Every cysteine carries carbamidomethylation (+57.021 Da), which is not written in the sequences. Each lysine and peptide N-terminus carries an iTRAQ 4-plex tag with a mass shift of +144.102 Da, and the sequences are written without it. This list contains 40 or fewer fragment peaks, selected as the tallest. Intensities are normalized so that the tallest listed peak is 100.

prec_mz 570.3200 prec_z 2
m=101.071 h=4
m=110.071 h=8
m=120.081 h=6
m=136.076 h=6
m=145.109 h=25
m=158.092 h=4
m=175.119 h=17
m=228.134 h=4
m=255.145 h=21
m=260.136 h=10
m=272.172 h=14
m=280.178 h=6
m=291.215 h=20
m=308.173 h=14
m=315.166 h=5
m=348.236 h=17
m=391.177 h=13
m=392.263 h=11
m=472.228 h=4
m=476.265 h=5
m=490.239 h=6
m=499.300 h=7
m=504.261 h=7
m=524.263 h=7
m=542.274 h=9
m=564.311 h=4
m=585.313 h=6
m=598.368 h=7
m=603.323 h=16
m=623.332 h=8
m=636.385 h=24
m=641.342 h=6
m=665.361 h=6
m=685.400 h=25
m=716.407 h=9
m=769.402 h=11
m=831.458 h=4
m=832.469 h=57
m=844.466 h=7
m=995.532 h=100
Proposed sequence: YFSVQVPR
Posterior probability: 0.99
Chemical formula: C51[13C]3H82N13[15N]O13; Bonds covered: 7 of 7; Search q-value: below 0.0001; From protein: Cation channel sperm-associated targeting subunit tau (C2cd6, A0A5F8MPU3); Location: 212-219; Organism: Mus musculus
Fragment matches: 101.071 Imm-Q, 120.081 Imm-F, 136.076 Imm-Y, 145.109 intact tag, 158.092 y_1-NH3, 175.119 y_1, 228.134 internal-VQ, 255.145 y_2-NH3, 272.172 y_2, 280.178 a_1, 308.173 b_1, 315.166 internal-SVQ, 499.300 y_4, 524.263 b_3-H2O, 542.274 b_3, 598.368 y_5, 623.332 b_4-H2O, 641.342 b_4, 685.400 y_6, 769.402 b_5, 832.469 y_7

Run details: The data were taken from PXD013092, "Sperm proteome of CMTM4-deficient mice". The sample material stems from Mus musculus. The protease used was trypsin. MS instrument: Q Exactive.